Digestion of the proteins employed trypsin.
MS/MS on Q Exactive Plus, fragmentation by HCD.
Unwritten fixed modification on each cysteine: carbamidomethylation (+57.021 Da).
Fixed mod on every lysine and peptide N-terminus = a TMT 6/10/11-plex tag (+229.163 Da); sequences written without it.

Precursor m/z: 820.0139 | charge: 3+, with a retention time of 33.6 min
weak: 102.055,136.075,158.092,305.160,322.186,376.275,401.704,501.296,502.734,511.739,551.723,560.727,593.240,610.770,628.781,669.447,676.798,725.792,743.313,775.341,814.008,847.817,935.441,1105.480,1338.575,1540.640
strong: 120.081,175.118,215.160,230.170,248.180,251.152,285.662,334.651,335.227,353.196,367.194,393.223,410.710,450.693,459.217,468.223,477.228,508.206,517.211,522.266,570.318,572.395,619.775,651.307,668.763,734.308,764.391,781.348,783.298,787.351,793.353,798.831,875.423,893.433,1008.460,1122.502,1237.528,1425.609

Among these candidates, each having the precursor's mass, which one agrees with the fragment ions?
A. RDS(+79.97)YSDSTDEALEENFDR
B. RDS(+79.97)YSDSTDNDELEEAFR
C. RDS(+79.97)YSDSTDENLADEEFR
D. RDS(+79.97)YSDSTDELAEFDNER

Selected: B, RDS(+79.97)YSDSTDNDELEEAFR. Matching the b and y ions to the spectrum gives 12 for A, 22 for B, 13 for C and 12 for D.

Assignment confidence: 0.99
Annotation:
m/z 787.351: p-H3PO4^3
m/z 468.223: b6-H3PO4^2
m/z 285.662: b3-H3PO4^2
m/z 517.211: b6^2
m/z 367.194: b4-H3PO4^2
m/z 251.152: b2^2
m/z 764.391: y6
m/z 893.433: y7
m/z 1122.502: y9
m/z 619.775: b9-H3PO4^2
m/z 651.307: y5
m/z 175.118: y1
m/z 522.266: y4
m/z 393.223: y3
m/z 1425.609: y12
m/z 1008.460: y8
m/z 734.308: b11-H3PO4^2
m/z 450.693: b5-H2O^2
m/z 668.763: b9^2
m/z 1237.528: y10
m/z 230.170: whole tag
m/z 508.206: b6-H2O^2
m/z 783.298: b11^2
m/z 334.651: b3^2
m/z 798.831: b12-H3PO4^2
m/z 570.318: b3-H3PO4
m/z 410.710: b5-H3PO4^2
m/z 120.081: imm F
m/z 875.423: y7-H2O
m/z 814.008: p-H2O^3
m/z 725.792: b10^2
m/z 501.296: b2
m/z 511.739: b7-H3PO4^2
m/z 847.817: b12^2
m/z 1338.575: y11
m/z 322.186: y2
m/z 676.798: b10-H3PO4^2
m/z 102.055: imm E
m/z 305.160: y2-NH3
m/z 1105.480: y9-NH3
m/z 935.441: b6-H3PO4
m/z 136.075: imm Y
m/z 158.092: y1-NH3
m/z 551.723: b7-H2O^2
m/z 560.727: b7^2
m/z 1540.640: y13